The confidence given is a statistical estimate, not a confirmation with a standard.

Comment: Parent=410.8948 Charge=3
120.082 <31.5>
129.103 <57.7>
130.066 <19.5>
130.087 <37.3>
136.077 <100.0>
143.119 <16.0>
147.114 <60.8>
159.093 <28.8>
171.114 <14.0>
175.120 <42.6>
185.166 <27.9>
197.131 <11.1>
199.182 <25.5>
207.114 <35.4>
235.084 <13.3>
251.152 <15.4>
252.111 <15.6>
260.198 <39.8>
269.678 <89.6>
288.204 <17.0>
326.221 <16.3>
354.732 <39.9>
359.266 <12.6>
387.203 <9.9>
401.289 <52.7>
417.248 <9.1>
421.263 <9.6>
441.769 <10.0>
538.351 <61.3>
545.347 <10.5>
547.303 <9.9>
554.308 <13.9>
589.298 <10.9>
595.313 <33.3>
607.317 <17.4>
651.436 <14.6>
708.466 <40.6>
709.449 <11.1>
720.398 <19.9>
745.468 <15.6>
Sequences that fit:
  AYNHSLWVLK (confidence 0.99)
Modified residues: none
Molecular formula: C59H87N15O14
Theoretical neutral mass: 1229.6557 Da
Error: +5.6 ppm
Matched intensity: 37%
Bonds covered: 6 of 9
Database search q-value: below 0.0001
Order not shown by the fragments: A1-N3, S5-L6
Peaks accounted for: 129.103 [y1-H2O], 130.087 [y1-NH3], 136.077 [immonium Y], 147.114 [y1], 159.093 [immonium W], 207.114 [a2], 260.198 [y2], 359.266 [y3], 387.203 [int. SLW], 441.769 [y7++], 545.347 [y4], 745.468 [y6]

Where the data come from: Sample species: Arabidopsis thaliana. The sample: strain: Col-0; genotype: wild type; material: seedlings (cotyledons); treatment: lincomycin; time: 6 days after sowing; extract: soluble protein fraction. Digested with trypsin. Instrument for these spectra: Q Exactive.